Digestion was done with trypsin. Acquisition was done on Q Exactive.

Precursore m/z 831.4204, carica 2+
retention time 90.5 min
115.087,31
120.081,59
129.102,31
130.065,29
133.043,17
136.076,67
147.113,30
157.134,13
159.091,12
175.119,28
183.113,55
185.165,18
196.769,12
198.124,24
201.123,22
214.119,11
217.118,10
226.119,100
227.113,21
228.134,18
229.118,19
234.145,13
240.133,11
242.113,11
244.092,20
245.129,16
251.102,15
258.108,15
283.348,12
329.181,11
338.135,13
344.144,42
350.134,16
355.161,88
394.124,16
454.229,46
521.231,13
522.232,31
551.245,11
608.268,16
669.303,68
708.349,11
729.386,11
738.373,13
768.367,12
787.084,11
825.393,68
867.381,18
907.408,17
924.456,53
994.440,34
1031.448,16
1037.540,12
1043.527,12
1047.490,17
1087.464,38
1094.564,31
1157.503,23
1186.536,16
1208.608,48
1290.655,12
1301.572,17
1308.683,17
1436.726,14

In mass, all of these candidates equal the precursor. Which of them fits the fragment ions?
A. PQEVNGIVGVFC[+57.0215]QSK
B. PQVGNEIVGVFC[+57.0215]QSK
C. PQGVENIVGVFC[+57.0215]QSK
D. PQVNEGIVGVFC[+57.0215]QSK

A = PQEVNGIVGVFC[+57.0215]QSK.

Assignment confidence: 99%
Peak annotations:
- immonium F, 120.081
- y1-H2O, 129.102
- immonium C(cam), 133.043
- y1, 147.113
- a2, 198.124
- int(EV-CO), 201.123
- int(VN), 214.119
- y2-NH3, 217.118
- b2, 226.119
- int(EV), 229.118
- y2, 234.145
- int(QE), 258.108
- b3-NH3, 338.135
- b3, 355.161
- b4, 454.229
- y4, 522.232
- b5-NH3, 551.245
- b6-NH3, 608.268
- y5, 669.303
- b7, 738.373
- y6, 768.367
- y7, 825.393
- y8, 924.456
- y9, 1037.540
- y10, 1094.564
- y11, 1208.608
- y12-NH3, 1290.655
- y13, 1436.726